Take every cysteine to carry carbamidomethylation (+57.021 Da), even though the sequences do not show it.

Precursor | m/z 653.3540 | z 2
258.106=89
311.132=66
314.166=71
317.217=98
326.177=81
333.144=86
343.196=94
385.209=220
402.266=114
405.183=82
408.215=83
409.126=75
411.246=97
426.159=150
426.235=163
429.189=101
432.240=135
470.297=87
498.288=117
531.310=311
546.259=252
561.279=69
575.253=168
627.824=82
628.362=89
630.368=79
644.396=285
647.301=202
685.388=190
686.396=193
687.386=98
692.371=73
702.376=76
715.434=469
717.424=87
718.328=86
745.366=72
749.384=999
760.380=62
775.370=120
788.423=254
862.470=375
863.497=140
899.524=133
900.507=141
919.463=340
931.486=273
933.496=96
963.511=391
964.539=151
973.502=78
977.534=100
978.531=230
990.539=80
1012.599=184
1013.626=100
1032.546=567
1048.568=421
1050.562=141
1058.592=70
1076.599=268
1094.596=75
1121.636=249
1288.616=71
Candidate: TQLTIGM[Oxidation]LDLGK [0.99]
Calculated mass: 1304.7010 Da
Explained intensity: 28%
Protein match: Collagen alpha-5(VI) chain (Col6a5, A6H584)
Residues: 1393-1404
Protein's organism: Mus musculus
Order taken from the database: T1-Q2, G6-L8, L10-K12
Identified fragments: y3 at 317.217 | b3 at 343.196 | b4-H2O at 426.235 | y4 at 432.240 | y6-CH4SO at 628.362 | y7-CH4SO at 685.388 | y7 at 749.384 | y8 at 862.470 | y9 at 963.511 | y10-CH4SO at 1012.599 | y10-H2O at 1058.592 | y10 at 1076.599

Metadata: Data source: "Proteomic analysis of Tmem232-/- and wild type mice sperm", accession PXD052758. Species sampled: Mus musculus. Sample details: material: sperm from caudal epididymis; time: 8 weeks old; multiplexed genotypes: Tmem232 knockout and wild type. Enzymatic digestion was performed using trypsin. Mass spectrometer: timsTOF Pro. These are deconvoluted peaks, so an ion of higher charge, the precursor included, can appear at its 1+ m/z.